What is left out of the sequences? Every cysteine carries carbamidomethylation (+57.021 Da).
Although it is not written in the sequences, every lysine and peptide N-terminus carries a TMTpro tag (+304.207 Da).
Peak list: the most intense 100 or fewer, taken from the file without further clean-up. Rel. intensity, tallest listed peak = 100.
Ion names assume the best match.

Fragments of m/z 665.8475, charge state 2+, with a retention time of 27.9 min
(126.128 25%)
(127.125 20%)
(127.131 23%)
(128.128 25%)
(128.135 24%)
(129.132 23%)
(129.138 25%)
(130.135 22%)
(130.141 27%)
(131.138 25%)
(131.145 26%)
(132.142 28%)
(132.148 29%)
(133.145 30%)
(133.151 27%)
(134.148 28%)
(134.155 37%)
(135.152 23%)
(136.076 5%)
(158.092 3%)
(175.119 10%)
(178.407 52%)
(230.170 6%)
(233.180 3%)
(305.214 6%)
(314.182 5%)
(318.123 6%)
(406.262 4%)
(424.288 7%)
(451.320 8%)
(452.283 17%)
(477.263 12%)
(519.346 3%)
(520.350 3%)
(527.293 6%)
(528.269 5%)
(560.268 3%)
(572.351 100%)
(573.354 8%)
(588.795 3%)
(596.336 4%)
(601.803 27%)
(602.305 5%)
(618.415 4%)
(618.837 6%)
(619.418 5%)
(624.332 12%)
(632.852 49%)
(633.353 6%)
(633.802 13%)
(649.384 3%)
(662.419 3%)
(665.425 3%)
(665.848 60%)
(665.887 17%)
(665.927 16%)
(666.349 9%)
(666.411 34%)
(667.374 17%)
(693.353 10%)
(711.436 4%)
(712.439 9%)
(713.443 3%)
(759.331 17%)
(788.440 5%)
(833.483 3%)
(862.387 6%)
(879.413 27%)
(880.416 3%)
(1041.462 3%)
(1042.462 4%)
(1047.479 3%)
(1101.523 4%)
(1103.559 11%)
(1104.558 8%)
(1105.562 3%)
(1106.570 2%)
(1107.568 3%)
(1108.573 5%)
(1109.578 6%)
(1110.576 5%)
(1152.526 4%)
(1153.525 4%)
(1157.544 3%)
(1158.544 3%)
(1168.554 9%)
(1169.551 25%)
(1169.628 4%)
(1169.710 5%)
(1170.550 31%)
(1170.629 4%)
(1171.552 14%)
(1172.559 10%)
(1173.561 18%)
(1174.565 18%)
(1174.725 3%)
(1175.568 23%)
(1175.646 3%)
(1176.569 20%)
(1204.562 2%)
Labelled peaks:
y1+ +R 175.12
y7+ 879.41
b1+ +F 452.28
b3+ +PL 662.42
b5+ +NG 833.48
y1-NH3+ 158.09
y2-NH3+ 318.12
y7-NH3+ 862.39
a1+ 424.29
p++ 665.85
immonium Y 136.08
whole tag 305.21
reporter 126.13
reporter 127.13
reporter 127.13
reporter 128.13
reporter 128.14
reporter 129.13
reporter 129.14
reporter 130.14
reporter 130.14
reporter 131.14
reporter 131.15
reporter 132.14
reporter 132.15
reporter 133.15
reporter 133.15
reporter 134.15
reporter 134.16
reporter 135.15
p++ isotope 666.35
y7+ isotope 880.42
ID: FPLNGYCR
P(correct): 0.90
Elemental formula: C54[13C]7H92N14[15N]2O15S; Monoisotopic mass: 1329.6824 Da; Share of listed intensity explained: 46%; Backbone bonds with an ion: 4 of 7; From protein: BTB/POZ domain-containing protein KCTD15 (KCTD15, Q96SI1); Residues: 219-226; Species: Homo sapiens; Observed mass: 1329.680 Da; Stretches of unproven order: P2-L3, N4-G5, Y6-C7

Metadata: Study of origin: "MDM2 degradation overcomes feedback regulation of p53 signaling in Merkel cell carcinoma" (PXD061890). The sample was taken from Homo sapiens. Digestion was done with trypsin. Instrument: Orbitrap Fusion Lumos; fragmentation: HCD.